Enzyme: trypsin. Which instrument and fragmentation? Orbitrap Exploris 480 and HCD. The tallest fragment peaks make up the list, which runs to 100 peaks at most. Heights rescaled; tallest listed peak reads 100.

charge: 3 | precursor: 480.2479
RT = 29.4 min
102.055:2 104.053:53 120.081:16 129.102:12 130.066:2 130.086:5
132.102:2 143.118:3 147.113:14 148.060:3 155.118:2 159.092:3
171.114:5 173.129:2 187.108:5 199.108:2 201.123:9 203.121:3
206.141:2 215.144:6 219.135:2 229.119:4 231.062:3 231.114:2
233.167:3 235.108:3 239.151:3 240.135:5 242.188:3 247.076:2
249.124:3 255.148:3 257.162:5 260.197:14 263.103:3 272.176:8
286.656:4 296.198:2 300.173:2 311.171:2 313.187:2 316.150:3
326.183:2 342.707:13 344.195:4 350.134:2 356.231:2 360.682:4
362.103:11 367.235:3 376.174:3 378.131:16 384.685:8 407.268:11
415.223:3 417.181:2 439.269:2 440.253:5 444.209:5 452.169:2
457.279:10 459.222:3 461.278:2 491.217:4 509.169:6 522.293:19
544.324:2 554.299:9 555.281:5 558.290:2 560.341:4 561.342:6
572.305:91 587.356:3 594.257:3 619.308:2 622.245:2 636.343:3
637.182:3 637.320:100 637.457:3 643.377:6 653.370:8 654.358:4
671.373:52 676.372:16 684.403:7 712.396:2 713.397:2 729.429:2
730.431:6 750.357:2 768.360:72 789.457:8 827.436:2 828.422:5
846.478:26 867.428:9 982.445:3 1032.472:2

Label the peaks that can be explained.
- immonium M, 104.05
- b2-H2O++, 120.08
- y1-H2O, 129.10
- y1-NH3, 130.09
- y1, 147.11
- int(SI-CO), 173.13
- int(SI), 201.12
- int(VM-CO), 203.12
- int(ID), 229.12
- int(DD), 231.06
- int(VM), 231.11
- int(DF-CO), 235.11
- b2-H2O, 239.15
- b2-NH3, 240.14
- y2-H2O, 242.19
- int(MD), 247.08
- b2, 257.16
- y2, 260.20
- int(DF), 263.10
- b5++, 286.66
- int(SID), 316.15
- b3-H2O, 326.18
- b3, 344.20
- int(MDD), 362.10
- y6-NH3++, 376.17
- int(DDF), 378.13
- y6++, 384.69
- y3, 407.27
- b4-H2O, 439.27
- b4-NH3, 440.25
- int(QSID), 444.21
- b4, 457.28
- b8++, 459.22
- int(DDFL), 491.22
- int(MDDF), 509.17
- y4, 522.29
- b5-H2O, 554.30
- b5-NH3, 555.28
- b5, 572.31
- y5-H2O, 619.31
- y5, 637.32
- a6, 643.38
- b6-H2O, 653.37
- b6, 671.37
- y6-H2O, 750.36
- y6, 768.36
- y7, 867.43
- y8, 982.45
- b9, 1032.47

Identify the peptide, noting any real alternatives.
* KQSIDVMDDFLK: 99%

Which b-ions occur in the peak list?
b2, b3, b4, b5, b6, b8 and b9.

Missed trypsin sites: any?
1 (after K1).